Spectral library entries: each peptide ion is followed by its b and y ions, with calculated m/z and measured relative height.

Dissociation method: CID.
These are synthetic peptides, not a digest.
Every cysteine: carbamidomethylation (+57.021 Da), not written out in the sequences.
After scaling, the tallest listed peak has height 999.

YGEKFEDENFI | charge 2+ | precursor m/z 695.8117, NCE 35
221.0921 / 10 <b2> | 279.1703 / 90 <y2> | 350.1347 / 40 <b3> | 393.2133 / 20 <y3> |
478.2296 / 70 <b4> | 499.7087 / 10 <b8^2> | 522.2559 / 20 <y4> | 556.7302 / 250 <b9^2> |
625.2980 / 70 <b5> | 630.2644 / 999 <b10^2> | 637.2828 / 40 <y5> | 754.3406 / 150 <b6> |
766.3254 / 20 <y6> | 869.3676 / 90 <b7> | 913.3938 / 30 <y7> | 998.4102 / 140 <b8> |
1041.4888 / 30 <y8> | 1112.4531 / 280 <b9> | 1170.5314 / 10 <y9> | 1259.5215 / 50 <b10>

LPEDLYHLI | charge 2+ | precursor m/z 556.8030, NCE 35
211.1441 / 40 <b2> | 245.1860 / 130 <y2> | 329.6998 / 80 <y5^2> | 340.1867 / 20 <b3> |
382.2449 / 40 <y3> | 434.7136 / 450 <b7^2> | 451.7346 / 20 <y7^2> | 455.2137 / 60 <b4> |
491.2556 / 559 <b8^2> | 500.2609 / 999 <y8^2> | 545.3082 / 70 <y4> | 568.2977 / 10 <b5> |
658.3923 / 40 <y5> | 731.3610 / 30 <b6> | 773.4192 / 50 <y6> | 868.4199 / 150 <b7> |
902.4618 / 100 <y7> | 981.5040 / 60 <b8> | 999.5146 / 60 <y8>

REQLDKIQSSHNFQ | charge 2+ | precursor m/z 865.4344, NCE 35
286.1510 / 10 <b2> | 294.1448 / 10 <y2> | 408.1878 / 20 <y3> | 414.2096 / 30 <b3> |
527.2936 / 50 <b4> | 544.7778 / 10 <y9^2> | 545.2466 / 90 <y4> | 549.7988 / 20 <b9^2> |
602.2913 / 10 <y10^2> | 632.2787 / 80 <y5> | 642.3206 / 709 <b5> | 661.8442 / 230 <b11^2> |
719.3107 / 719 <y6> | 770.4155 / 240 <b6> | 787.3839 / 10 <y13^2> | 792.3999 / 999 <b13^2> |
847.3693 / 460 <y7> | 883.4996 / 170 <b7> | 960.4534 / 110 <y8> | 1011.5582 / 280 <b8> |
1088.5483 / 330 <y9> | 1098.5902 / 90 <b9> | 1185.6222 / 100 <b10> | 1203.5753 / 40 <y10> |
1316.6593 / 10 <y11> | 1322.6812 / 110 <b11> | 1444.7179 / 20 <y12>

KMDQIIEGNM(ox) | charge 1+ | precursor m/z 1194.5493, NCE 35
375.1697 / 40 <b3> | 466.1602 / 50 <y4> | 503.2282 / 30 <b4> | 579.2443 / 80 <y5> |
616.3123 / 280 <b5> | 692.3284 / 50 <y6> | 729.3964 / 659 <b6> | 820.3869 / 160 <y7> |
858.4390 / 999 <b7> | 915.4604 / 290 <b8> | 935.4139 / 50 <y8> | 1029.5034 / 849 <b9> |
1066.4543 / 70 <y9>